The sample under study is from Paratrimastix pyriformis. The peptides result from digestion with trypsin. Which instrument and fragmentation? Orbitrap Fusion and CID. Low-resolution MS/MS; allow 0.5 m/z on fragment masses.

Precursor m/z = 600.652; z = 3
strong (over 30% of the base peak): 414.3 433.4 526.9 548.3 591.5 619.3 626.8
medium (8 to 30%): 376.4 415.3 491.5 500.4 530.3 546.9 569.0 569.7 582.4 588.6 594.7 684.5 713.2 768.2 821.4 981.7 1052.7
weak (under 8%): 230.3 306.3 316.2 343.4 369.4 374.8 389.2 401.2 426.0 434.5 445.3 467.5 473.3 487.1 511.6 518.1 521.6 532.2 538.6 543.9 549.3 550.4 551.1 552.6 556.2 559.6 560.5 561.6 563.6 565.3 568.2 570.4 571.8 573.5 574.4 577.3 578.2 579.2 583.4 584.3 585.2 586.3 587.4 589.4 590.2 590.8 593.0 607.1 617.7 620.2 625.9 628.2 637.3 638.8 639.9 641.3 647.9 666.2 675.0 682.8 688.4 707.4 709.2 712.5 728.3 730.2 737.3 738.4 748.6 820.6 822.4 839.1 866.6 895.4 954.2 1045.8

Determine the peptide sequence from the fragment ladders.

The precursor, m/z 600.652 with charge state 3+, has neutral mass 1798.934 Da.

y ions, from the C-terminus, starting at water plus a proton (19.018):
y1 376.4: +357.4 = K(+229.16)
y2 433.4: +57.0 = G
y3 548.3: +114.9 = D
y4 619.3: +71.0 = A
y5 748.6: +129.3 = E
Going from the last y ion to the whole peptide (MH+): 1051.3 = residues not identified by this step

b series, read from the N-terminus, beginning at a proton (1.007):
b1 343.4: +342.4 = L/I with the terminal +229.16
b2 414.3: +70.9 = A
b? 866.6: +452.3 = residues not identified by this step
b? 981.7: +115.1 = D
b? 1052.7: +71.0 = A

Sequence with mass gaps: [TMT6plex]-LA{452.3}DAEADGK[TMT6plex]. L stands for leucine or isoleucine, which have the same mass.

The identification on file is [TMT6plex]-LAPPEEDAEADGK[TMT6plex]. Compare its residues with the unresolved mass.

- PPEE: calculated 452.191, observed 452.3
Calculated mass 1798.935 Da; observed 1798.934 Da.

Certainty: high, 99%
Fragment annotation:
  343.4 b1
  376.4 y1
  414.3 b2
  415.3 b2 M+1
  433.4 y2
  434.5 y2 M+1
  491.5 b7++
  526.9 b8++
  530.3 y3-H2O
  548.3 y3
  549.3 y3 M+1
  582.4 b9-H2O++
  591.5 b9++
  594.7 precursor-H2O+++
  619.3 y4
  620.2 y4 M+1
  626.8 b10++
  684.5 b11++
  713.2 b12++
  748.6 y5
  866.6 b6
  981.7 b7
  1052.7 b8